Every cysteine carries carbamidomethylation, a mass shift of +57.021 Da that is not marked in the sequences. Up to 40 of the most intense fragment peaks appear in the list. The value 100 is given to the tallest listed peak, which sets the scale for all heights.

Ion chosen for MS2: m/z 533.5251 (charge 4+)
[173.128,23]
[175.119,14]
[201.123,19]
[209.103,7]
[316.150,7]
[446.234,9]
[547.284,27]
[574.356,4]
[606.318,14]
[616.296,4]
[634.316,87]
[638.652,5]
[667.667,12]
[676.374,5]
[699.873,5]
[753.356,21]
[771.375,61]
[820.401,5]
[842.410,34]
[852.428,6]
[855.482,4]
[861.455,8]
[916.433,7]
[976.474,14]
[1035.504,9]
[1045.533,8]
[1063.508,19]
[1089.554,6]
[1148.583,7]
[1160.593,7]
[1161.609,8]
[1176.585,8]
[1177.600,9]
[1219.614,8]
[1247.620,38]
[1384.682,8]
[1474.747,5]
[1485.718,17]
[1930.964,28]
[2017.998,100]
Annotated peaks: 175.119 -> y1 +R, 446.234 -> y4 +AAE, 547.284 -> y5 +T, 634.316 -> y6 +S, 771.375 -> y7 +H, 842.410 -> y8 +A, 1474.747 -> y13, 1930.964 -> y17, 2017.998 -> y18 +S, 201.123 -> b2 +IS, 316.150 -> b3 +D, 1176.585 -> b10, 173.128 -> a2, 209.103 -> internal AH
Potential peptides: {"ISDILDRESFIAHSTAAER": "99%"}
Modifications: none
Monoisotopic mass: 2130.0705 Da
Mass error: +0.4 ppm
Bonds covered: 11 of 18
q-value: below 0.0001
Species: Sordaria macrospora
Measured neutral mass: 2130.071 Da
Residues whose order the peaks leave open: I4-D6, R7-F10, A16-E18

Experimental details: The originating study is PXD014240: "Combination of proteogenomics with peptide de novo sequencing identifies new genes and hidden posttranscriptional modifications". The origin of the sample is Sordaria macrospora. Sample details: strain: R19027 (wild type); genotype: wild type; genome: PRJNA391581; material: mycelium; time: 7 days; medium: BMM liquid medium; method: trypsin digestion, pH 8. Digestion of the proteins employed trypsin.